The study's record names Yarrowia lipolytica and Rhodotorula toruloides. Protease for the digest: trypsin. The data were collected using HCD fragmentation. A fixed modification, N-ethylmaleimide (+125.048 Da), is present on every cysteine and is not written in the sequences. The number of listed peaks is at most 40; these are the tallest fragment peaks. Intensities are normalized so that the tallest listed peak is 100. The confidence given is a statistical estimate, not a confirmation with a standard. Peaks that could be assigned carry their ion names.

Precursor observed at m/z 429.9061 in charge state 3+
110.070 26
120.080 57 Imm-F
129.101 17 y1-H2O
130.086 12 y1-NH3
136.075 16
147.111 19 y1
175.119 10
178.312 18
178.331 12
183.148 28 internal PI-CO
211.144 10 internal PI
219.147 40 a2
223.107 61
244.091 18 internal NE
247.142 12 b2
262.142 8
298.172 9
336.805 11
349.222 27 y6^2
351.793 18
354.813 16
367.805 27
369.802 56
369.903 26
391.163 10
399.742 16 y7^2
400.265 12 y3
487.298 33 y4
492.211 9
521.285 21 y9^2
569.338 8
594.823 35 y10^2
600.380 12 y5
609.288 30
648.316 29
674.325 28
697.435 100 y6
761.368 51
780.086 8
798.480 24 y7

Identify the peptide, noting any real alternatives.
VFNETPISPRK (almost certain, 99%)

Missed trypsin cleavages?
1, after R10.

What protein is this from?
Coatomer subunit gamma (Rt10032_c05g2414, A0A511KDE5, Rhodotorula toruloides), residues 28 to 38 (not unique: other genes encoding it, 2).